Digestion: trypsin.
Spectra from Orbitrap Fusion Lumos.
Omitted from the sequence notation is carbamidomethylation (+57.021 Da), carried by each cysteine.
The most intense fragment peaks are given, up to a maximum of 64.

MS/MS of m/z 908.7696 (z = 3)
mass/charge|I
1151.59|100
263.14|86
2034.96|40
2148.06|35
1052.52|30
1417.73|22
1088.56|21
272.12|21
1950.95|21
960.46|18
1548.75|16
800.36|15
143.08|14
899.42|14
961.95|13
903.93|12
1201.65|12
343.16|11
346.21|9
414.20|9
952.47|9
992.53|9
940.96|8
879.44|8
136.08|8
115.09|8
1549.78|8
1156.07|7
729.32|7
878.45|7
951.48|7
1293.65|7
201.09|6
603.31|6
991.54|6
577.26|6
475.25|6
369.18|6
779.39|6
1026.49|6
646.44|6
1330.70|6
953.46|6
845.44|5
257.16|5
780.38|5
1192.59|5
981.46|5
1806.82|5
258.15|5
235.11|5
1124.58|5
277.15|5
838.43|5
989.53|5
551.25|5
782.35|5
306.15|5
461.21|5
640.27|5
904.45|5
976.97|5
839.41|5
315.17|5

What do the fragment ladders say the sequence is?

Precursor m/z 908.7696, charge 3+, neutral mass 2723.287 Da.

y-ion series, C-terminus onward, starting at 19.018 (water plus a proton):
y(n) 346.21: +327.19 = an open gap
y(n) 475.25: +129.04 = E
y(n) 603.31: +128.06 = Q
y(n) 845.44: +242.13 = a gap, perhaps E + L/I, or K + N
y(n) 960.46: +115.02 = D
y(n) 1088.56: +128.10 = K
y(n) 1201.65: +113.09 = L/I
y(n) 1330.70: +129.05 = E
y(n) 1417.73: +87.03 = S
y(n) 1548.75: +131.02 = M
y(n) 1806.82: +258.07 = perhaps E + E
Whole peptide (MH+) minus the last y ion: 917.47 = an open gap

In the b series, reading runs from the N-terminus and begins at a proton (1.007):
b2 143.08: +142.07 = perhaps A + A
b3 272.12: +129.04 = E
b4 343.16: +71.04 = A
b5 414.20: +71.04 = A
b6 577.26: +163.06 = Y

From b 577.26, y 1806.82 and the neutral mass: 341.22 = an open gap

Sequence with mass gaps: [142.07]EAAY[341.22][258.07]MSELKD[242.13]QE[327.19]. L = Leu or Ile.

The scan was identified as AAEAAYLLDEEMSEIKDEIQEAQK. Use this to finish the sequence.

AA weighs 142.074, for the gap of 142.07.
LLD weighs 341.195, for the gap of 341.22.
EE weighs 258.085, for the gap of 258.07.
EI weighs 242.127, for the gap of 242.13.
AQK weighs 327.191, for the gap of 327.19.
Its calculated mass is 2723.285 Da, and the precursor gives 2723.287.

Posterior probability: 99%
Ions assigned:
  115.09 a2+
  136.08 immonium Y
  143.08 b2+
  257.16 y2-H2O+
  258.15 y2-NH3+
  272.12 b3+
  306.15 internal AAY
  315.17 a4+
  343.16 b4+
  346.21 y3+
  414.20 b5+
  461.21 internal MSEI
  475.25 y4+
  577.26 b6+
  603.31 y5+
  839.41 y14++
  845.44 y7+
  903.93 y15++
  960.46 y8+
  1088.56 y9+
  1156.07 y19++
  1201.65 y10+
  1330.70 y11+
  1417.73 y12+
  1548.75 y13+
  1806.82 y15+
  2034.96 y17+
  2148.06 y18+